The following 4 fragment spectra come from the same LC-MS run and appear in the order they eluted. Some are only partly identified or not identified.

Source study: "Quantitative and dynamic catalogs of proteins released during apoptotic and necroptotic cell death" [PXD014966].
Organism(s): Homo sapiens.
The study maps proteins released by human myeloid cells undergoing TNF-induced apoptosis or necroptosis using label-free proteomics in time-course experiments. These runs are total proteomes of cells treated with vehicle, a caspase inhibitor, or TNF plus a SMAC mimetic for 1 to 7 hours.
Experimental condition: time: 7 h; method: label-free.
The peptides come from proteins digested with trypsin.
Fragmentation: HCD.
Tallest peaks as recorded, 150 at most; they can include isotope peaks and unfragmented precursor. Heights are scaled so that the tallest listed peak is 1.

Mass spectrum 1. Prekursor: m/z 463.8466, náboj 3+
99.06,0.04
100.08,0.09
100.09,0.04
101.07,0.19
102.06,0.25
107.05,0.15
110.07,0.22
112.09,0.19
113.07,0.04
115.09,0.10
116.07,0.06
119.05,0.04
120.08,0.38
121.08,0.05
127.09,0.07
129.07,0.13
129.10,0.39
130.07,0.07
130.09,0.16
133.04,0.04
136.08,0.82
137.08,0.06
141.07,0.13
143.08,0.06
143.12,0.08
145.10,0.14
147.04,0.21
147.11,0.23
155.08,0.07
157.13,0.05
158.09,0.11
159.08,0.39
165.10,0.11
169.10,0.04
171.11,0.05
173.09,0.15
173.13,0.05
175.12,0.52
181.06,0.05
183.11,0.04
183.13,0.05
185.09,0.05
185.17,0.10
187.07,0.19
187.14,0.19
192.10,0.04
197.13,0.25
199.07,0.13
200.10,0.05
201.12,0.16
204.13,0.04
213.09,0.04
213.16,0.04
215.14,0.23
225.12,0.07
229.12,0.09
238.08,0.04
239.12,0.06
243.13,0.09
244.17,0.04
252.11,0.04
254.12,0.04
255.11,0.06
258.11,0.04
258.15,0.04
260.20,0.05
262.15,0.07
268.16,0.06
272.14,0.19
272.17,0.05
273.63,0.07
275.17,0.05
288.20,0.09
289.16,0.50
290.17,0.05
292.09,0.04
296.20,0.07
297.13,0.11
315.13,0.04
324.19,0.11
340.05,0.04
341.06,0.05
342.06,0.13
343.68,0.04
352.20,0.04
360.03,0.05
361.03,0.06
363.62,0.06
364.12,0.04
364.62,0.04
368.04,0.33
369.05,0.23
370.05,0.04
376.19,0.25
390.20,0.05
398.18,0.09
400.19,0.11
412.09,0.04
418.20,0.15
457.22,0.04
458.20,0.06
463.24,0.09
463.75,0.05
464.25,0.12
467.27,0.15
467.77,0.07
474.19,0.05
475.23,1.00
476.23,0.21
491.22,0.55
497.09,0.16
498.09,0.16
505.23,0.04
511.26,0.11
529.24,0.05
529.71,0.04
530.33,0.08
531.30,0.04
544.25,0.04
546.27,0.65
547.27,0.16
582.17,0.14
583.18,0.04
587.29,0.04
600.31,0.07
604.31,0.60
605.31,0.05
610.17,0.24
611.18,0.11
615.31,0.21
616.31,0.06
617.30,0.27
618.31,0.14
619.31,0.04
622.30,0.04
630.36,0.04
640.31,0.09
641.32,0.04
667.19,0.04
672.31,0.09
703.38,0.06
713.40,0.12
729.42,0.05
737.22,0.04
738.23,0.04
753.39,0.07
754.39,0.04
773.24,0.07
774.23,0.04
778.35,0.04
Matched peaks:
175.12 → y1
289.16 → y2
418.20 → y3
475.23 → y4
546.27 → y5
273.63 → y5++
617.30 → y6
187.07 → b2
315.13 → b3
497.09 → b4
610.17 → b5
773.24 → b6
158.09 → y1-NH3
272.14 → y2-NH3
400.19 → y3-H2O
457.22 → y4-H2O
458.20 → y4-NH3
529.24 → y5-NH3
159.08 → a2
582.17 → a5
200.10 → int. AAG
258.11 → int. AGE
101.07 → immonium Q
102.06 → immonium E
112.09 → immonium R-NH3
136.08 → immonium Y
137.08 → immonium Y iso1
290.17 → y2 iso1
476.23 → y4 iso1
547.27 → y5 iso1
583.18 → a5 iso1
611.18 → b5 iso1
618.31 → y6 iso1
619.31 → y6 iso2
774.23 → b6 iso1
Suggested sequence: DAQELYAAGENR, carrying an iron(III) ion in place of three protons (+52.911 Da) at an undetermined site (90%)
From protein: Annexin A11 (ANXA11, P50995)
Observed mass: 1388.518 Da

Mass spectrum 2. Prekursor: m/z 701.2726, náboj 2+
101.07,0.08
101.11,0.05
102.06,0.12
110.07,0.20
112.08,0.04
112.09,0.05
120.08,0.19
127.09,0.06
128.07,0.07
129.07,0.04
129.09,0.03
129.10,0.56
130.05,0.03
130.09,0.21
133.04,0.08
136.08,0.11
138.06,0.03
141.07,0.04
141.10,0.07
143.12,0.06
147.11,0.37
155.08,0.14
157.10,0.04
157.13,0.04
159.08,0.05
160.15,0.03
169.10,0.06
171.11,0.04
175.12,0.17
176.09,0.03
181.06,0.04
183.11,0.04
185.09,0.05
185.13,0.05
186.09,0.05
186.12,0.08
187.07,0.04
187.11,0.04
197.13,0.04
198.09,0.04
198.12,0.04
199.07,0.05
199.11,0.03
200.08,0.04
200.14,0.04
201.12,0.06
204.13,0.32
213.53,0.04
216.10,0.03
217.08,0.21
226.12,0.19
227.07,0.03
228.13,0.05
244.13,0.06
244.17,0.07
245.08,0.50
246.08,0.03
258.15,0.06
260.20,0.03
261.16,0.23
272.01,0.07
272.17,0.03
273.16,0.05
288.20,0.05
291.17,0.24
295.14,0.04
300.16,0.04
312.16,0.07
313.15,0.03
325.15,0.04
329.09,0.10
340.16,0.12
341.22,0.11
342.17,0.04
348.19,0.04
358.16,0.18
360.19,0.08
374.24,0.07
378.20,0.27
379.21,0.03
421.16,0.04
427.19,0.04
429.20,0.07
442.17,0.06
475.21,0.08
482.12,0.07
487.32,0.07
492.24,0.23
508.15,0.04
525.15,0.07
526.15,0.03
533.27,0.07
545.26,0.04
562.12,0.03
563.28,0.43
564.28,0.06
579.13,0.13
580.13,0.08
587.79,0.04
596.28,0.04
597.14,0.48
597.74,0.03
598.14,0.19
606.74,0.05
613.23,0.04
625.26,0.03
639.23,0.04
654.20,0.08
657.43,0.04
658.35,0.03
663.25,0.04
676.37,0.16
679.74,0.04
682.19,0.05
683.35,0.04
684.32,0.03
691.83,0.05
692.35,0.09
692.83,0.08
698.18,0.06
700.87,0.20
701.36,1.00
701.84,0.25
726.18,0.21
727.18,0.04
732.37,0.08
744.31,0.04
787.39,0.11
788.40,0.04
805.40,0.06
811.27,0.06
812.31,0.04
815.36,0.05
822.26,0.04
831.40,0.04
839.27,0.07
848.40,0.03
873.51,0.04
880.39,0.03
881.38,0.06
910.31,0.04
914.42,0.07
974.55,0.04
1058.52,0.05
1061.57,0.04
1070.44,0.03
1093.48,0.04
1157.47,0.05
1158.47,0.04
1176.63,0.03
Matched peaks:
147.11 → y1
204.13 → y2
291.17 → y3
378.20 → y4
492.24 → y5
563.28 → y6
676.37 → y7
1157.47 → y11
245.08 → b2
358.16 → b3
429.20 → b4
597.14 → b5
726.18 → b6
839.27 → b7
910.31 → b8
129.10 → y1-H2O
130.09 → y1-NH3
186.12 → y2-H2O
187.11 → y2-NH3
273.16 → y3-H2O
360.19 → y4-H2O
475.21 → y5-NH3
545.26 → y6-H2O
787.39 → y8-H2O
227.07 → b2-H2O
340.16 → b3-H2O
579.13 → b5-H2O
217.08 → a2
698.18 → a6
811.27 → a7
157.13 → int. LA-CO
185.13 → int. LA
186.09 → int. AN
101.11 → immonium K
102.06 → immonium E
246.08 → b2 iso1
379.21 → y4 iso1
564.28 → y6 iso1
580.13 → b5-H2O iso1
598.14 → b5 iso1
727.18 → b6 iso1
788.40 → y8-H2O iso1
1158.47 → y11 iso1
Suggested sequence: DELADEIANSSGK plus an iron(III) ion in place of three protons (+52.911 Da), site not determined (90%)
From protein: Myosin-9 (MYH9, P35579)
Observed mass: 1400.531 Da

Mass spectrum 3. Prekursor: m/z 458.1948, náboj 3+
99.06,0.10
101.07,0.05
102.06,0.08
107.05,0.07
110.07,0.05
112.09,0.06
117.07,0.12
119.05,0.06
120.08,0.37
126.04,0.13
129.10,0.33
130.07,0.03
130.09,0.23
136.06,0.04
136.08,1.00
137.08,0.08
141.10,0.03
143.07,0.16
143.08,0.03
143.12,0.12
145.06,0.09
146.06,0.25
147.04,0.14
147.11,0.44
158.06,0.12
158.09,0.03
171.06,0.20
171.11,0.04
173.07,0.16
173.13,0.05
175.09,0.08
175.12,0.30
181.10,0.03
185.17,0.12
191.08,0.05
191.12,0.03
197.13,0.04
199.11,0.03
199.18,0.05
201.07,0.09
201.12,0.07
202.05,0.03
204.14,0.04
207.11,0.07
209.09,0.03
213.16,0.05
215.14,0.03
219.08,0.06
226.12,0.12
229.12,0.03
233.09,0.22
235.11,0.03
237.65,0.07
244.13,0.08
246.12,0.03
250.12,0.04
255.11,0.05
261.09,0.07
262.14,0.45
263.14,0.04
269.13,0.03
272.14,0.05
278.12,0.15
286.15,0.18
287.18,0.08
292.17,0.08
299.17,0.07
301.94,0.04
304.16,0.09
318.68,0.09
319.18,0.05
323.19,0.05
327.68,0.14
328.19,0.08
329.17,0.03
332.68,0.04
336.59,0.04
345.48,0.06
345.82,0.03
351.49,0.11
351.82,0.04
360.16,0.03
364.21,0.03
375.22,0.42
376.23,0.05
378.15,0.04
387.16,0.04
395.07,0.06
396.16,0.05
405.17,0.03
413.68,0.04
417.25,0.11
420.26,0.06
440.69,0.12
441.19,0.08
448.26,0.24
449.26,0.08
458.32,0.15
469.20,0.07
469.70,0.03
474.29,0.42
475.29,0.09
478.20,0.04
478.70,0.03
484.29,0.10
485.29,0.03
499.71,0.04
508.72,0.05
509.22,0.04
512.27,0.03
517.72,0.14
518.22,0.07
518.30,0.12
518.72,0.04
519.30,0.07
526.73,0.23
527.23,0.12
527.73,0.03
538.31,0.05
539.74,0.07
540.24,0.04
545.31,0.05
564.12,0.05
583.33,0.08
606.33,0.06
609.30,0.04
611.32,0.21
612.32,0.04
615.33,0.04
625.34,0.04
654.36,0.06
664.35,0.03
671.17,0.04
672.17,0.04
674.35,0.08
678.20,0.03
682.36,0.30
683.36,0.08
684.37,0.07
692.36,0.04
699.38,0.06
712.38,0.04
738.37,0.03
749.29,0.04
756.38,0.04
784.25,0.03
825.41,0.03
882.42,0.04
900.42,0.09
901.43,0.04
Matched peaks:
175.12 → y1
304.16 → y2
417.25 → y3
518.30 → y4
499.71 → y8++
278.12 → b2
671.17 → b5
784.25 → b6
158.09 → y1-NH3
286.15 → y2-H2O
261.09 → b2-NH3
250.12 → a2
102.06 → immonium E
112.09 → immonium R-NH3
136.08 → immonium Y
137.08 → immonium Y iso1
519.30 → y4 iso1
Suggested sequence: YNPENLATLER, carrying an iron(III) ion in place of three protons (+52.911 Da) at an undetermined site (75%)
Observed mass: 1371.563 Da

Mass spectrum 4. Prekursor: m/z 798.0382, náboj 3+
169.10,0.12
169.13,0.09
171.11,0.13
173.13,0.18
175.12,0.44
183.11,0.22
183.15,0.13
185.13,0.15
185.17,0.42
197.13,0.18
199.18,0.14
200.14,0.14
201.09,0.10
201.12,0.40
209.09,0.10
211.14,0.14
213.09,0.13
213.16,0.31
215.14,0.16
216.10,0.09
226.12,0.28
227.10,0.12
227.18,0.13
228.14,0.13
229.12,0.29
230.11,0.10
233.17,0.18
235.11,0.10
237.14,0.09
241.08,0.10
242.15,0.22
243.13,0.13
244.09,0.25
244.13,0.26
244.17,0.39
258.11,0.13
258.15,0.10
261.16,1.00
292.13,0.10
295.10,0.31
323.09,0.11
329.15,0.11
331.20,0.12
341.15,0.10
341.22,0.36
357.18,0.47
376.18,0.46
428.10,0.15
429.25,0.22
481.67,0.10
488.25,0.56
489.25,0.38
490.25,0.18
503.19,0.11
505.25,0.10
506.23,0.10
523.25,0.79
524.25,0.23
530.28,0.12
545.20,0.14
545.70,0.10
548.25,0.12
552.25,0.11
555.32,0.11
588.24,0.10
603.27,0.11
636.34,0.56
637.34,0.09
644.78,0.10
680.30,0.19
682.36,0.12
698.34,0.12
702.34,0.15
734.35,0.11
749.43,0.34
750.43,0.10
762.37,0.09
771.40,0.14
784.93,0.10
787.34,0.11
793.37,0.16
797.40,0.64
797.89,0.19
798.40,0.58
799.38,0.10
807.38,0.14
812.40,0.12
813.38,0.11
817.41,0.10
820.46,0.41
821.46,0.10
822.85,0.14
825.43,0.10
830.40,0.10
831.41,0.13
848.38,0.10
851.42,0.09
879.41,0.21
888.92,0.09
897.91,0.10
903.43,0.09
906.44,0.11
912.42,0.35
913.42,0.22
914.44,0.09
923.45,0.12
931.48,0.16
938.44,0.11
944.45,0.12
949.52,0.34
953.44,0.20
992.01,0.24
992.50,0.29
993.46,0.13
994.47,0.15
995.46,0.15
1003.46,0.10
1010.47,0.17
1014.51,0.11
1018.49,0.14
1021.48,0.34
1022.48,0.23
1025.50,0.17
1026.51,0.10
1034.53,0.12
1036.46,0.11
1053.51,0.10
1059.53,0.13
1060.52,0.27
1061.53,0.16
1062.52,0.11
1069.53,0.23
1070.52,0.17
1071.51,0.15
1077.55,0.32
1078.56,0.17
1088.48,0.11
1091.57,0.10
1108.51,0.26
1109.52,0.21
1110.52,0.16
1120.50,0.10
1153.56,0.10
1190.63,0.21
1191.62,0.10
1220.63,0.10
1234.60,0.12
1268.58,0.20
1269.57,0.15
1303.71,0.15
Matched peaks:
261.16 → y2
376.18 → y3
523.25 → y4
636.34 → y5
749.43 → y6
820.46 → y7
949.52 → y8
1077.55 → y9
1190.63 → y10
784.93 → y13++
229.12 → b2
357.18 → b3
545.20 → b9++
244.13 → y2-NH3
505.25 → y4-H2O
506.23 → y4-NH3
1060.52 → y9-NH3
530.28 → y9-H2O++
201.12 → a2
329.15 → int. QEA
524.25 → y4 iso1
545.70 → b9++ iso1
637.34 → y5 iso1
750.43 → y6 iso1
821.46 → y7 iso1
1061.53 → y9-NH3 iso1
1078.56 → y9 iso1
Suggested sequence: IDQLEGDHQLIQEALIFDNK, carrying an iron(III) ion in place of three protons (+52.911 Da) at an undetermined site (90%)
From protein: Alpha-actinin-1 (ACTN1, P12814)
Observed mass: 2391.093 Da